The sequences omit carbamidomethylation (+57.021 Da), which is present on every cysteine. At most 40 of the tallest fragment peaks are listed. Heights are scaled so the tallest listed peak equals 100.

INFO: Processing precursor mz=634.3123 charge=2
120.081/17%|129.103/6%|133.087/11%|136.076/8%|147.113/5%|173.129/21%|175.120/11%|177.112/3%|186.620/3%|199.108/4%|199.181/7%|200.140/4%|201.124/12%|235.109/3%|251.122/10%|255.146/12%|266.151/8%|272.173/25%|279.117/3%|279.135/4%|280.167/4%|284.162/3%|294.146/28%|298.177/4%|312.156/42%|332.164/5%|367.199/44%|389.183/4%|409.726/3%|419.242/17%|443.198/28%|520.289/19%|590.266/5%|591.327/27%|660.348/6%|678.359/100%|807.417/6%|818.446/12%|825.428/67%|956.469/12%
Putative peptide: [-17.0265]-QTVMFSATFPR
Assignment confidence: very strong, 99%
Formula: C58H86N14O16S
Theoretical neutral mass: 1266.6067 Da
Precursor mass error: +2.6 ppm
Cleavages seen: 8 of 10
Source protein: Probable ATP-dependent RNA helicase DDX46 (DDX46, Q7L014)
Ion assignments: 120.081 -> immonium F, 173.129 -> int. TV-CO, 175.120 -> y1, 201.124 -> int. TV, 235.109 -> int. FS, 251.122 -> int. MF-CO, 255.146 -> y2-NH3, 272.173 -> y2, 279.117 -> int. MF, 284.162 -> a3, 294.146 -> b3-H2O, 312.156 -> b3, 332.164 -> int. TVM, 419.242 -> y3, 443.198 -> b4, 520.289 -> y4, 590.266 -> b5, 591.327 -> y5, 660.348 -> y6-H2O, 678.359 -> y6, 807.417 -> y7-H2O, 825.428 -> y7, 956.469 -> y8

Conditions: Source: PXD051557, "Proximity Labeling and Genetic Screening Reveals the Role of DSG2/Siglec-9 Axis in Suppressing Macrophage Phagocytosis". Taxon: Homo sapiens. Experimental condition: strain: A375 melanoma cell line; material: cells; extract: streptavidin enrichment of biotinylated proteins. Cleavage enzyme: trypsin. Instrument = Q Exactive; fragmentation = HCD.